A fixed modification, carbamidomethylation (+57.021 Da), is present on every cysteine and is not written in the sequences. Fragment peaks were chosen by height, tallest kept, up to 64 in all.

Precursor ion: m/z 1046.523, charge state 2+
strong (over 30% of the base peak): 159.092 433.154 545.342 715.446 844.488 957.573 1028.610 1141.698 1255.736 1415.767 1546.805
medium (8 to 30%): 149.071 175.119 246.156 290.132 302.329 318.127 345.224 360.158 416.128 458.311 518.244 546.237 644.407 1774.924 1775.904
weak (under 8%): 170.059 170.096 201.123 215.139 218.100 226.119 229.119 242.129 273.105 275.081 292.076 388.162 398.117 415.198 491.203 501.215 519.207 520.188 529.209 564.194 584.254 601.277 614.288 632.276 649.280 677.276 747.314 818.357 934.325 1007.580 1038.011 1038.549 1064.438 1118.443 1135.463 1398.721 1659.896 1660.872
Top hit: WMDLMCNLALEAVSIVAR 99%
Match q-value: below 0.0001 | From protein: T-complex protein 1 subunit gamma (QR46_1498, A0A132NWL2) | Protein positions: 176-193 | Organism: Giardia duodenalis | Observed mass: 2091.031 Da
Assigned peaks: 159.09: imm. W, 175.12: y1, 201.12: int SI, 229.12: int DL, 246.16: y2, 275.08: int CN, 290.13: a2, 292.08: int MC, 318.13: b2, 345.22: y3, 360.16: int MDL, 388.16: int CNL, 433.15: b3, 458.31: y4, 491.20: int MDLM, 518.24: a4, 519.21: int LMCN, 520.19: int DLMC, 545.34: y5, 546.24: b4, 644.41: y6, 649.28: a5, 677.28: b5, 715.45: y7, 844.49: y8, 934.33: b7-NH3, 957.57: y9, 1028.61: y10, 1038.01: precursor-NH3++, 1064.44: b8, 1118.44: b9-NH3, 1135.46: b9, 1141.70: y11, 1255.74: y12, 1415.77: y13, 1546.81: y14, 1659.90: y15, 1774.92: y16

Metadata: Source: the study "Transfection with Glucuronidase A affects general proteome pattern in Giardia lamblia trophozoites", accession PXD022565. Organism of origin: Giardia duodenalis assemblage B. Trophozoite pellets lysed in 8 M urea, reduced, alkylated, acetone precipitated, trypsin digested; 500 ng injected in triplicate on EASY-nLC 1000 C18 60 min gradient, Q Exactive HF, top-15 data-dependent acquisition. Conditions of this sample: strain: WBC6; material: trophozoites; genotype: wild type (untransfected); medium: modified TYI-S-33. Digested with trypsin. The spectra come from Q Exactive HF, and fragmentation was by HCD.